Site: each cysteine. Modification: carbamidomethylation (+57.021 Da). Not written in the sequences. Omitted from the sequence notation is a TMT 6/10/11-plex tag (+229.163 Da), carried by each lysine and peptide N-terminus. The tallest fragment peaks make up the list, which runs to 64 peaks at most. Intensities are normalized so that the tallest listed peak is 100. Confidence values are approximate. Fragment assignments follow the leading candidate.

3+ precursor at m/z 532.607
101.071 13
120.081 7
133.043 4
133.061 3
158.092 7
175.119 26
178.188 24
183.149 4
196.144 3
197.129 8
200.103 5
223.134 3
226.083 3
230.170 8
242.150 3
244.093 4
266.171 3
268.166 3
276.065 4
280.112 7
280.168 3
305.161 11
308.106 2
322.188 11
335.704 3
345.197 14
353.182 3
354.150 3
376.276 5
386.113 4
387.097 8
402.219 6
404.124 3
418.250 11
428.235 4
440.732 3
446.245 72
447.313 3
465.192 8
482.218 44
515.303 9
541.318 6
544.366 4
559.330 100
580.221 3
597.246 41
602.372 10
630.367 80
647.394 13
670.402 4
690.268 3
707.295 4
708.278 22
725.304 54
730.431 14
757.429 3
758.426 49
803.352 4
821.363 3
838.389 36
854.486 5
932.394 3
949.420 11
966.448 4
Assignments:
175.12 → y1
322.19 → y2
482.22 → y3
597.25 → y4
725.30 → y5
838.39 → y6
966.45 → y7
345.20 → b1
446.25 → b2
559.33 → b3
630.37 → b4
758.43 → b5
158.09 → y1-NH3
305.16 → y2-NH3
465.19 → y3-NH3
580.22 → y4-NH3
707.30 → y5-H2O
708.28 → y5-NH3
354.15 → y5-H2O²⁺
821.36 → y6-NH3
949.42 → y7-NH3
428.24 → b2-H2O
541.32 → b3-H2O
854.49 → b6-NH3
418.25 → a2
602.37 → a4
730.43 → a5
200.10 → internal AQ
242.15 → internal QL
244.09 → internal QD
276.07 → internal DC
280.11 → internal CF-CO
308.11 → internal CF
404.12 → internal QDC
101.07 → immonium Q
120.08 → immonium F
133.04 → immonium C(cam)
230.17 → intact tag
Candidate: DTLAQLQDCFR (99%)
Chemical formula: C65[13C]4H111N18[15N]O22S | Calculated monoisotopic mass: 1594.7976 Da | Bonds covered: 10 of 10 | Protein match: Perilipin-4 (PLIN4, Q96Q06) | Residues: 1223-1233 | Organism: Homo sapiens | Measured neutral mass: 1594.799 Da | Order not fixed by the main ion series: none

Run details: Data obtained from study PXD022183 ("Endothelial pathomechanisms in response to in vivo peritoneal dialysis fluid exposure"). The specimen is from Homo sapiens. The peptides result from digestion with trypsin. Instrument and fragmentation method: Q Exactive, HCD.